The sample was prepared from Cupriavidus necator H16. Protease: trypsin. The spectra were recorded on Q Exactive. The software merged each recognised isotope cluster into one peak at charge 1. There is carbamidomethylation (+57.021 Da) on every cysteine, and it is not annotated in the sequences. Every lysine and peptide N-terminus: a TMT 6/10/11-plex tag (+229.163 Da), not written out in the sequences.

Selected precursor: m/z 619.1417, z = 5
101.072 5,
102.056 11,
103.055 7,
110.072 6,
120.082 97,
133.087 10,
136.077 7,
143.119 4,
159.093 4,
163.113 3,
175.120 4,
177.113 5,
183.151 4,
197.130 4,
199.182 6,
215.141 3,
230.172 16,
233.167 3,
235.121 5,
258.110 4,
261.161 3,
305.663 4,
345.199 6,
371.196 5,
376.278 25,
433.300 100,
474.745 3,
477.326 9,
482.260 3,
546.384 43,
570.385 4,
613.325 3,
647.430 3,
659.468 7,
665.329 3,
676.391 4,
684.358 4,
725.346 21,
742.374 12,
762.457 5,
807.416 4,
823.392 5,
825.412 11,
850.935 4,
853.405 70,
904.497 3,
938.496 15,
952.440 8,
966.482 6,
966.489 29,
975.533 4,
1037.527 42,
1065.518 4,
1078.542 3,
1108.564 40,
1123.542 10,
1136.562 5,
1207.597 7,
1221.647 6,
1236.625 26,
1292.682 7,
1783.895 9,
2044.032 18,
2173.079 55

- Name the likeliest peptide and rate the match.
  DHGADQIAALASPHSTLEELFLLGK
Certainty: secure

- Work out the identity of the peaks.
  imm. Q 101.072
imm. E 102.056
imm. H 110.072
imm. F 120.082
internal TL-H2O 197.130
internal TL 215.141
tag ion 230.172
internal LF-CO 233.167
internal PH 235.121
internal LF 261.161
b4++ 305.663
b1 345.199
y1 376.278
y2 433.300
b7-H2O++ 474.745
b2 482.260
y3 546.384
y4 659.468
internal PHSTLE 665.329
b5 725.346
b14++ 807.416
a6 825.412
b15++ 850.935
b6 853.405
a7 938.496
b7 966.482
b8 1037.527
b9 1108.564
b10 1221.647
b11 1292.682
b16-H2O 1783.895
b18 2044.032
b19 2173.079

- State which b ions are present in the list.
  b1, b2, b4, b5, b6, b7, b8, b9, b10, b11, b14, b15, b18 and b19.

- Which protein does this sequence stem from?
  NADH-quinone oxidoreductase (nuoG, Q0KCS4), residues 307 to 331.